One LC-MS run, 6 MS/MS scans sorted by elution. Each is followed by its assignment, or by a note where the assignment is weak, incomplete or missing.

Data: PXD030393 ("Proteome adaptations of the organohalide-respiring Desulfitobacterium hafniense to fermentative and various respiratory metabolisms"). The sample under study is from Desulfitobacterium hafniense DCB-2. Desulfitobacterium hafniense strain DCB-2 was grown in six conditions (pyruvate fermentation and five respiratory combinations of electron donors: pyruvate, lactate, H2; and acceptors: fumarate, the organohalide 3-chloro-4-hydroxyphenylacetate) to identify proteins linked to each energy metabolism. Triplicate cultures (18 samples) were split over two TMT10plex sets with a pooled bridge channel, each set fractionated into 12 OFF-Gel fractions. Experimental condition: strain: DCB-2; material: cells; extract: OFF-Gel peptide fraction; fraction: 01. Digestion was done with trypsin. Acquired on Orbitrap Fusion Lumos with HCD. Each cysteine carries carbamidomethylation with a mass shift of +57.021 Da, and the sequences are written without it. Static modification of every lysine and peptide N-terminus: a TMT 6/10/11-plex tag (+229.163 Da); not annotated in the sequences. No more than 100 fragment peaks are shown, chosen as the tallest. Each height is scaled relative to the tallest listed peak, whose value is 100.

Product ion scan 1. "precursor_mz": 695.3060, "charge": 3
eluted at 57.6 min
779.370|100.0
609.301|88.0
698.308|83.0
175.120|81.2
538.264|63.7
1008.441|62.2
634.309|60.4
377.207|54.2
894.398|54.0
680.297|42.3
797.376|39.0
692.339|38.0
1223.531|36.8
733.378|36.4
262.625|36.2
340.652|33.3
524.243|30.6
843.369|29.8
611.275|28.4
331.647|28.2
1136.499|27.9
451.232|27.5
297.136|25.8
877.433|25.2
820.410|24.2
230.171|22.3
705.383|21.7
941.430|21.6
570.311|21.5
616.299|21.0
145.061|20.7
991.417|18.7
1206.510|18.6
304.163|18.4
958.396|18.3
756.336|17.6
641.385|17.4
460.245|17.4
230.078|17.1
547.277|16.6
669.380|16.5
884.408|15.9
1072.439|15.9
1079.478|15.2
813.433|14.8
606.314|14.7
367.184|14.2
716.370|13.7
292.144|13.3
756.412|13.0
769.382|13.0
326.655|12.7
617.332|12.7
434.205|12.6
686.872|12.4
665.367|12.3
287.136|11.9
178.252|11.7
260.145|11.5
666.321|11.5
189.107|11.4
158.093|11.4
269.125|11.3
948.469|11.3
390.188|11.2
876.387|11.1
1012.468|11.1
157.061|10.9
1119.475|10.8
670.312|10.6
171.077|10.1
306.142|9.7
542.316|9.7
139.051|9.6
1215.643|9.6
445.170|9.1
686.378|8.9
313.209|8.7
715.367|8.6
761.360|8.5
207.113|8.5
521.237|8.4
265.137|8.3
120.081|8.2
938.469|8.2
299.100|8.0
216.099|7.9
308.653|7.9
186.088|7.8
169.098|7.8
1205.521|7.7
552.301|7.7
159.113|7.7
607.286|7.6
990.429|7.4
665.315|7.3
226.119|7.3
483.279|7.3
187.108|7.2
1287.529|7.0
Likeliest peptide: MM[+31.9898]SSVSGANDSM[+15.9949]ASFER (likely, 70%) / M[+31.9898]MSSVSGANDSM[+15.9949]ASFER (unlikely, 15%)
These differ only in where the modification sits.
Matched peaks (first sequence): 779.370 (b5-H2O); 609.301 (y5); 698.308 (b4); 175.120 (y1); 538.264 (y4); 1008.441 (y9-CH4SO); 894.398 (y8-CH4SO); 680.297 (b4-H2O); 797.376 (b5); 692.339 (y6-CH4SO); 1223.531 (b10-H2O); 524.243 (b2); 843.369 (y7); 611.275 (b3); 1136.499 (y11-CH4SO); 451.232 (y3); 230.171 (tag ion); 941.430 (b7); 145.061 (SG internal); 304.163 (y2); 958.396 (y8); 756.336 (y6); 230.078 (ND internal); 884.408 (b6); 1072.439 (y9); 1079.478 (y10-CH4SO); 769.382 (a5); 434.205 (y3-NH3); 287.136 (y2-NH3); 158.093 (y1-NH3); 1012.468 (b8); 670.312 (a4); 521.237 (y4-NH3); 120.081 (F immonium); 216.099 (SGA internal); 186.088 (AN internal); 169.098 (SV-H2O internal); 159.113 (SV-CO internal); 226.119 (y3²⁺); 187.108 (SV internal); 1287.529 (y12)

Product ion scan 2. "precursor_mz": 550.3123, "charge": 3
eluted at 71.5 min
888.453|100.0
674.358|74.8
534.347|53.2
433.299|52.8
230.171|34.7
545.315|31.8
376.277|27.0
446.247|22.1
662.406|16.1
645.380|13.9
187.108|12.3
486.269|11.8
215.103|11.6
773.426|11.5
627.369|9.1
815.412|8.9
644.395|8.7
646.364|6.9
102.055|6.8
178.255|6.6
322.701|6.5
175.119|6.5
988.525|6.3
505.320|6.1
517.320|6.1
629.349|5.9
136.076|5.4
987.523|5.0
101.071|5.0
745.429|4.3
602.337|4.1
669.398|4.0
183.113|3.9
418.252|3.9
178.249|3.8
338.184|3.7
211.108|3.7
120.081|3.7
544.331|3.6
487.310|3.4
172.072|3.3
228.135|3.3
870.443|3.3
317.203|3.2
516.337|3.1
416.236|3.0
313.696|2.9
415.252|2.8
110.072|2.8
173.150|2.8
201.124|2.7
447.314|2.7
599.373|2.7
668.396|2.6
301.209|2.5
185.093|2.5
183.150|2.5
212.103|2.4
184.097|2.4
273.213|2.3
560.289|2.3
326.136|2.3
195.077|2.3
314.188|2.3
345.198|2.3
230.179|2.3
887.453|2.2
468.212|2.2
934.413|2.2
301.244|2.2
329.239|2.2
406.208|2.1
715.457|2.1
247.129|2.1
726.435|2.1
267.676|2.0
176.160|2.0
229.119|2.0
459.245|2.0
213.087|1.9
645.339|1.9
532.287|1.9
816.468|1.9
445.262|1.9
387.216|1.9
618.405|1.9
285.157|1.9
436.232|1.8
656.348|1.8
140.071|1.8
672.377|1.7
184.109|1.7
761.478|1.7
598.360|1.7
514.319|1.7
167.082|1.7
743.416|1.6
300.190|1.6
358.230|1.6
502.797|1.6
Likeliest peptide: SEVEVDVQTGK (confident, 99%)
Matched peaks: 888.453 (b6); 674.358 (b4); 534.347 (y3); 433.299 (y2); 230.171 (tag ion); 545.315 (b3); 376.277 (y1); 446.247 (b2); 662.406 (y4); 645.380 (y4-NH3); 187.108 (VD-CO internal); 215.103 (VD internal); 773.426 (b5); 644.395 (y4-H2O); 646.364 (a4); 102.055 (E immonium); 322.701 (y4-H2O²⁺); 517.320 (a3); 987.523 (b7); 101.071 (Q immonium); 745.429 (a5); 418.252 (a2); 211.108 (EV-H2O internal); 228.135 (VQ internal); 870.443 (b6-H2O); 317.203 (b1); 516.337 (y3-H2O); 201.124 (EV-CO internal); 267.676 (y3²⁺); 229.119 (EV internal); 656.348 (b4-H2O); 761.478 (y5)

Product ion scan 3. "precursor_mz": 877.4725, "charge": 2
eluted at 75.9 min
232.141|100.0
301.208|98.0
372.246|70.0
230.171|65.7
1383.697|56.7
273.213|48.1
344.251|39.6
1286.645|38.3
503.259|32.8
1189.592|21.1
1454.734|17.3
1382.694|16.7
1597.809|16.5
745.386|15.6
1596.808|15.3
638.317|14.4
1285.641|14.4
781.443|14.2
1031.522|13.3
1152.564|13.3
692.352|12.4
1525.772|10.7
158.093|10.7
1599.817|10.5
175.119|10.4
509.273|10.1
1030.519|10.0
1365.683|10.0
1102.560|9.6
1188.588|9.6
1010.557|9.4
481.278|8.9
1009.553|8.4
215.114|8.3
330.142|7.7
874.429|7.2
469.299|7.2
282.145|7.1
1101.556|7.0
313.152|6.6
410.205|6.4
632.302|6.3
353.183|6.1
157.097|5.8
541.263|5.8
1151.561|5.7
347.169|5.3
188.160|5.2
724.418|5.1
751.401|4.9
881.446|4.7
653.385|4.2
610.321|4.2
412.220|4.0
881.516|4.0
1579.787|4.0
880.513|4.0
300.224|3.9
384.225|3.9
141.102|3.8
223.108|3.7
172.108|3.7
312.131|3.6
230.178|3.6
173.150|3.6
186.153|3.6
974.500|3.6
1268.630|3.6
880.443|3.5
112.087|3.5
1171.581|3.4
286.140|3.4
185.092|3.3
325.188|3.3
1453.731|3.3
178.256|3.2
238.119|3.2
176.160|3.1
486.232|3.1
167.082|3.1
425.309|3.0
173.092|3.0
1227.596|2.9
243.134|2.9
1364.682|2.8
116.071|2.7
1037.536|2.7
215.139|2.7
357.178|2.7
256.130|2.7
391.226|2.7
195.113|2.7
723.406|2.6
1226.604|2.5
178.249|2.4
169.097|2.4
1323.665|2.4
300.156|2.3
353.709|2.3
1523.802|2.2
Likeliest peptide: AAPPSAGVEIEGVDGR (confident, 99%)
Matched peaks: 232.141 (y2); 301.208 (b1); 372.246 (b2); 230.171 (tag ion); 273.213 (a1); 344.251 (a2); 503.259 (y5); 1382.694 (y14); 745.386 (y7); 1285.641 (y13); 781.443 (b7); 158.093 (y1-NH3); 175.119 (y1); 509.273 (PPSAGV internal); 1030.519 (y10); 1102.560 (y11 13C); 1188.588 (y12); 1010.557 (b9 13C); 1009.553 (b9); 215.114 (y2-NH3); 330.142 (y3-NH3); 874.429 (y8); 469.299 (b3); 282.145 (PPS internal); 1101.556 (y11); 313.152 (PSAG internal); 410.205 (PPSAG internal); 632.302 (y6); 353.183 (APPS internal); 157.097 (GV internal); 541.263 (PSAGVE internal); 347.169 (y3); 724.418 (b6); 653.385 (b5); 412.220 (PSAGV internal); 881.516 (b8 13C); 880.513 (b8); 141.102 (AP-CO internal); 112.087 (R-NH3 immonium); 286.140 (GVE internal); 185.092 (PS internal); 1453.731 (y15); 238.119 (PSA-H2O internal); 486.232 (y5-NH3); 167.082 (PS-H2O internal); 243.134 (EI internal); 1364.682 (y14-H2O); 215.139 (EI-CO internal); 357.178 (AGVE internal); 256.130 (PSA internal); 195.113 (PP internal); 169.097 (AP internal); 300.156 (IEG internal)

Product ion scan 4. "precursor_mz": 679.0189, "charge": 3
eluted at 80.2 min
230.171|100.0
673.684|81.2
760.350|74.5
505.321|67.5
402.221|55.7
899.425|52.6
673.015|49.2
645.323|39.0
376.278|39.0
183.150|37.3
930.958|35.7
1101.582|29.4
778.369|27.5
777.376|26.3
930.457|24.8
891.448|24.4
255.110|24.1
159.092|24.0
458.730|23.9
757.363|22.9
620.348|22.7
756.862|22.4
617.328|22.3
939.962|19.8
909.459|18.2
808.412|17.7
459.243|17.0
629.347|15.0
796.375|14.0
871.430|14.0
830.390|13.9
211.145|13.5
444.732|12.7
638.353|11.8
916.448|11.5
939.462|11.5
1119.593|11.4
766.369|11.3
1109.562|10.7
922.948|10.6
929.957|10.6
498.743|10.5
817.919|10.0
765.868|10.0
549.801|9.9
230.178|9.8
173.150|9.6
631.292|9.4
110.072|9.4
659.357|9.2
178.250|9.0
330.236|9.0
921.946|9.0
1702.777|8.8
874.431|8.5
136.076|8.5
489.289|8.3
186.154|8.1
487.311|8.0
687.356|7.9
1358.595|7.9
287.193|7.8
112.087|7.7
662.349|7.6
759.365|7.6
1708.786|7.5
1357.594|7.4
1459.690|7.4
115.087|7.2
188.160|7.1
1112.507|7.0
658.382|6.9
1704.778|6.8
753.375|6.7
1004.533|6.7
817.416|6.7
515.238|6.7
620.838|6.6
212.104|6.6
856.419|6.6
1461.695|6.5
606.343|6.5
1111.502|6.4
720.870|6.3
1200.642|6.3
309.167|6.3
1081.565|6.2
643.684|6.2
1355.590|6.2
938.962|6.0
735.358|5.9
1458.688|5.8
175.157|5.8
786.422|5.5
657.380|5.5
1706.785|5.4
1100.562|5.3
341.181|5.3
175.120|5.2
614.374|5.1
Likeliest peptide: unknown

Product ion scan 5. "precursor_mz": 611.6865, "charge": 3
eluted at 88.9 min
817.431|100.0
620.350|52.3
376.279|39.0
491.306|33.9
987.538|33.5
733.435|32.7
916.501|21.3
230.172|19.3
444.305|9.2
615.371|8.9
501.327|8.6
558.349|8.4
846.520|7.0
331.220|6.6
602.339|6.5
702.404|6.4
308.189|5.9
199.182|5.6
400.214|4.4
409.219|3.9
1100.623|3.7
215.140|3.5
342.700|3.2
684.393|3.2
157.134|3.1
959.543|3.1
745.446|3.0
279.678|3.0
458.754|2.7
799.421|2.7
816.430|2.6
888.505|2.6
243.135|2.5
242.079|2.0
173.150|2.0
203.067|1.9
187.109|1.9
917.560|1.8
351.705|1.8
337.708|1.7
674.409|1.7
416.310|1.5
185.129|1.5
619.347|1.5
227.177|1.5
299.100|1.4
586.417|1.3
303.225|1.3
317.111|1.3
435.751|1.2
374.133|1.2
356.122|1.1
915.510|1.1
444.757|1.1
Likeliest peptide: TLGGGSDVAIIEDK (confident, 99%)
Matched peaks: 817.431 (b7); 620.350 (y3); 376.279 (y1); 491.306 (y2); 987.538 (b9); 733.435 (y4); 916.501 (b8); 230.172 (tag ion); 444.305 (b2); 615.371 (b5); 501.327 (b3); 558.349 (b4); 846.520 (y5); 331.220 (b1); 602.339 (y3-H2O); 702.404 (b6); 199.182 (II-CO internal); 1100.623 (b10); 215.140 (IE-CO internal); 684.393 (b6-H2O); 157.134 (AI-CO internal); 959.543 (a9); 799.421 (b7-H2O); 888.505 (a8); 243.135 (IE internal); 203.067 (SD internal); 917.560 (y6); 674.409 (a6); 416.310 (a2); 185.129 (AI internal); 227.177 (II internal); 303.225 (a1); 317.111 (GGSD internal)

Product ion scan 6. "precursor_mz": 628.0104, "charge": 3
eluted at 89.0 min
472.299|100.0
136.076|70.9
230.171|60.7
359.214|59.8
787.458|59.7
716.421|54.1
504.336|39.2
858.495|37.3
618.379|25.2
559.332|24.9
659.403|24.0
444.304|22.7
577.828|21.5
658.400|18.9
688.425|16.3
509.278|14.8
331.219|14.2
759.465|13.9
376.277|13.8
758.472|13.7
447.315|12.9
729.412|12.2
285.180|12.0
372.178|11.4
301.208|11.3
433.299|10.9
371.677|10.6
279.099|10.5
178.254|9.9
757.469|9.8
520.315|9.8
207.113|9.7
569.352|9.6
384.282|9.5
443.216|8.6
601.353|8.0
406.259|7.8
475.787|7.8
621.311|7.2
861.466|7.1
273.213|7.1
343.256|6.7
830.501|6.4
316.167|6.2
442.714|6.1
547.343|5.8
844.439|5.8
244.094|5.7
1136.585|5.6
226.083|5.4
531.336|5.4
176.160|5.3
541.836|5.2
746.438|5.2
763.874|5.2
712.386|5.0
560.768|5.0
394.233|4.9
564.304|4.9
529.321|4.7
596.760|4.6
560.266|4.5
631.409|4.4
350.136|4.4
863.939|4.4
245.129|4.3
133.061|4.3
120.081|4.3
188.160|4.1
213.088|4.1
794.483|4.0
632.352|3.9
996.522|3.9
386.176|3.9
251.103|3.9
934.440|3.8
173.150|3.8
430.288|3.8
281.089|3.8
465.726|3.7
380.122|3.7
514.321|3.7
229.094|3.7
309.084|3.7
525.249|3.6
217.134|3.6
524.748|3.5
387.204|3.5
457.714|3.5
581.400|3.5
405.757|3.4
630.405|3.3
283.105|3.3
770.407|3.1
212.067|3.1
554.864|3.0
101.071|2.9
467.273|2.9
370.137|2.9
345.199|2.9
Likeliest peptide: EIPFAAYDQNGKA (confident, 99%)
Matched peaks: 472.299 (b2); 136.076 (Y immonium); 230.171 (tag ion); 359.214 (b1); 787.458 (b5); 716.421 (b4); 504.336 (y3); 858.495 (b6); 618.379 (y4); 444.304 (a2); 688.425 (a4); 331.219 (a1); 759.465 (a5); 447.315 (y2); 729.412 (y5-NH3); 279.099 (YD internal); 569.352 (b3); 601.353 (y4-NH3); 861.466 (y6); 830.501 (a6); 316.167 (PFA internal); 844.439 (y6-NH3); 244.094 (DQ internal); 1136.585 (b8); 746.438 (y5); 350.136 (AYD internal); 245.129 (PF internal); 120.081 (F immonium); 251.103 (YD-CO internal); 430.288 (y2-NH3); 217.134 (PF-CO internal); 387.204 (PFAA internal); 101.071 (Q immonium)